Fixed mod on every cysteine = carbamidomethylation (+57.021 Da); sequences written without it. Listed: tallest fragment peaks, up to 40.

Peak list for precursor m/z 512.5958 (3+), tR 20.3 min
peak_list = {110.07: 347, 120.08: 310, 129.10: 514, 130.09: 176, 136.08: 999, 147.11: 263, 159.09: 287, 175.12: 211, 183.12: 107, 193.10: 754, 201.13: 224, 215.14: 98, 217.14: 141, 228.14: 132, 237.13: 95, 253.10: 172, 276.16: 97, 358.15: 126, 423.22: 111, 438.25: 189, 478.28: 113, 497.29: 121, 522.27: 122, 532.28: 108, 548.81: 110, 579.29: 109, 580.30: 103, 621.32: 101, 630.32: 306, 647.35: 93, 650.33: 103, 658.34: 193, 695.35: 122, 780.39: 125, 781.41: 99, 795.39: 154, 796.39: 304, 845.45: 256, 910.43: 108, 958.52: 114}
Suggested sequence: GYGNWISKPQEEK
Confidence: 0.99
PTMs: none; Elemental formula: C69H102N18O22; Monoisotopic mass: 1534.7416 Da; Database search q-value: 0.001; Neutral mass: 1534.766 Da; Termini: one end was not made by the enzyme
Peak labels: 129.10 = y1-18, 130.09 = y1-17, 136.08 = imm(Y), 147.11 = y1, 159.09 = imm(W), 183.12 = int(IS-18), 193.10 = a2, 201.13 = int(IS), 276.16 = y2, 423.22 = y7^2+, 621.32 = y10-17^2+, 630.32 = y5, 658.34 = y11^2+, 845.45 = y7, 958.52 = y8

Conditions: The sample originates from Homo sapiens. The sample: strain: HK-2; material: cells; treatment: sodium oxalate. Peptides were generated by digestion with trypsin. Note that the data were acquired on Q Exactive with HCD fragmentation.